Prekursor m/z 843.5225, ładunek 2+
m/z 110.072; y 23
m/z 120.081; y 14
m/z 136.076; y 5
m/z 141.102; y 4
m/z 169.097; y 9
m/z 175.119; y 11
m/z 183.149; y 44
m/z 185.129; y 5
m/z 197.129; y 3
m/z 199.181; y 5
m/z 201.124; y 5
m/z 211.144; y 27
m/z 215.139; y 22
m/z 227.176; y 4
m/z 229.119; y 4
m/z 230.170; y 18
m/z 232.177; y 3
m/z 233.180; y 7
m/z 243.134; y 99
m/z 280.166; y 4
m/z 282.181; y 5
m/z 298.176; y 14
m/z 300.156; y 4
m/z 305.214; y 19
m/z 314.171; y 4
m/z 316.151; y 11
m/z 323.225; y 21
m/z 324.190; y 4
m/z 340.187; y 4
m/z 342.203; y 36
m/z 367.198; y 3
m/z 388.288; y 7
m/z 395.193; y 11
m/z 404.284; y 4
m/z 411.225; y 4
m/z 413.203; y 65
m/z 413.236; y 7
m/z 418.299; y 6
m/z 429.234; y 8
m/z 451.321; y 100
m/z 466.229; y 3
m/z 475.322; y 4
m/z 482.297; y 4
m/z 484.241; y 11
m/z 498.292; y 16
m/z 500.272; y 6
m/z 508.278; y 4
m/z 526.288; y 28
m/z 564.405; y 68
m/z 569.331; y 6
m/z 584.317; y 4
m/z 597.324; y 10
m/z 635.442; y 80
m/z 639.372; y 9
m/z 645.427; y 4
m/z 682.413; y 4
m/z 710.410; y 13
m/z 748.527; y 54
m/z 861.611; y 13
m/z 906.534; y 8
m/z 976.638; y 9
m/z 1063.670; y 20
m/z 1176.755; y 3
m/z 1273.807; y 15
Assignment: LEVAPISDIIAIK[+304.2071]
Estimated probability: 99%
Other contenders: -
Formula: C72[13C]7H137N15[15N]2O22; Monoisotopic mass: 1685.0300 Da; Precursor error: +0.3 ppm; Backbone bonds with an ion: 11 of 12; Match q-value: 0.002; Species: Homo sapiens; Observed mass: 1685.030 Da
Assigned peaks:
y1: 451.32
y2: 564.41
y3: 635.44
y4: 748.53
y5: 861.61
y6: 976.64
y7: 1063.67
y8: 1176.76
y9: 1273.81
b2: 243.13
b3: 342.20
b4: 413.24
b7: 710.41
b3-18: 324.19
a2: 215.14
a7: 682.41
int(AP-28): 141.10
int(AP): 169.10
int(PI-28): 183.15
int(IA): 185.13
int(II-28): 199.18
int(IS): 201.12
int(PI): 211.14
int(II): 227.18
int(EV): 229.12
int(PIS-18): 280.17
int(API): 282.18
int(PIS): 298.18
int(EVA): 300.16
int(ISD): 316.15
int(PISD): 413.20
int(ISDI): 429.23
int(PISDI): 526.29
int(PISDII): 639.37
intact tag: 305.21

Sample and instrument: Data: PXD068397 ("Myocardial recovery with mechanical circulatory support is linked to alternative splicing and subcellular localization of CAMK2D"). Sample source (organism): Homo sapiens. Digestion: trypsin. Instrument | Q Exactive HF-X. Peaks come from MaxQuant's processed lists, in which most multiply charged fragments are given as 1+.